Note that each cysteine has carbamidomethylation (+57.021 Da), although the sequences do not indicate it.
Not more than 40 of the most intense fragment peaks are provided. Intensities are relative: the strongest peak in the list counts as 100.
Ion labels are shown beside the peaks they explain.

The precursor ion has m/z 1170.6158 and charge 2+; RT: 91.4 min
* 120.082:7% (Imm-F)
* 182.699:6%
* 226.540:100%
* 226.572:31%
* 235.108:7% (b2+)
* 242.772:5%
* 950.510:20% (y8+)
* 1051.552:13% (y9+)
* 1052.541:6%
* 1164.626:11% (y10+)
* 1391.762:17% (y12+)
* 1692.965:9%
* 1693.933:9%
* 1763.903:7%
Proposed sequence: SFLDNATSIVQLTPHLGEEIR [90%]
Chemical formula: C103H166N28O34
Mass error: +2.1 ppm
Explained intensity: 30%
Cleavages seen: 5 of 20
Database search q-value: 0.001
From protein: TauD/TfdA-like domain-containing protein (FOMPIDRAFT_1046262, S8FT35)
Protein positions: 75-95
Neutral mass: 2339.217 Da
Order not fixed by the main ion series: S1-F2, L3-I9, V10-Q11, P14-R21

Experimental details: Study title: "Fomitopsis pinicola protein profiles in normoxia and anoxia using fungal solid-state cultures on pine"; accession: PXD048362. organism=Fomitopsis pinicola. Proteolysis: trypsin. The instrument in this experiment was Orbitrap Exploris 480.